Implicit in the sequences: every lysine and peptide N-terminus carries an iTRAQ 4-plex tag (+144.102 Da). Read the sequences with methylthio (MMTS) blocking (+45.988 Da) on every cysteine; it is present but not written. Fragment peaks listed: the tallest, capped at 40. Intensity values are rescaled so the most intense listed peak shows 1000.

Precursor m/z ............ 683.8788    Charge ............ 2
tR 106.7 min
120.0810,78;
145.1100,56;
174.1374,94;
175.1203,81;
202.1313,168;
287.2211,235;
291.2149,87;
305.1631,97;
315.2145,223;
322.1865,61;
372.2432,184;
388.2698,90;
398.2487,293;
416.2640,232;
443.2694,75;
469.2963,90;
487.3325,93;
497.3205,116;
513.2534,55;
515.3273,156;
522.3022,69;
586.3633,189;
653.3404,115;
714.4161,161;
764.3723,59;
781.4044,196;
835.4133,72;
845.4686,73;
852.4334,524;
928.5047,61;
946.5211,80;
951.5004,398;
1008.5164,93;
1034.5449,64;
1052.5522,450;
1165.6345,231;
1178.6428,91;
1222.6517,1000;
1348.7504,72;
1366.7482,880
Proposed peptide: GLTVAQMTVFR
Posterior probability: 0.99
Intensity explained: 65%
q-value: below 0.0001
Species: Acidithiobacillus ferrooxidans
Fragment annotation: y7 (852.43), y9 (1052.55), y8 (951.50), b3-H2O (398.25), a2 (287.22), b3 (416.26), y10 (1165.63), b2 (315.21), y6 (781.40), b5 (586.36), b1 (202.13), b6 (714.42), b4 (515.33), b4-H2O (497.32), y5 (653.34), y2-NH3 (305.16), a1 (174.14), a4 (487.33), a3 (388.27), y1 (175.12), b8 (946.52), F immonium (120.08), b7 (845.47), y7-NH3 (835.41), y4 (522.30), y9-H2O (1034.54), b8-H2O (928.50), y2 (322.19), y6-NH3 (764.37), intact tag (145.11)

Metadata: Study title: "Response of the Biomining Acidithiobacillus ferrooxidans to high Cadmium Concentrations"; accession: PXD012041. Biological source: Acidithiobacillus ferrooxidans ATCC 53993. Recorded for this sample: strain: ATCC 53993; material: cells; itraq mix: control (114), adapted to 100 mM CdSO4 (115), 60 min shock in 75 mM CdSO4 (116). The digesting enzyme was trypsin. MS used: TripleTOF 5600.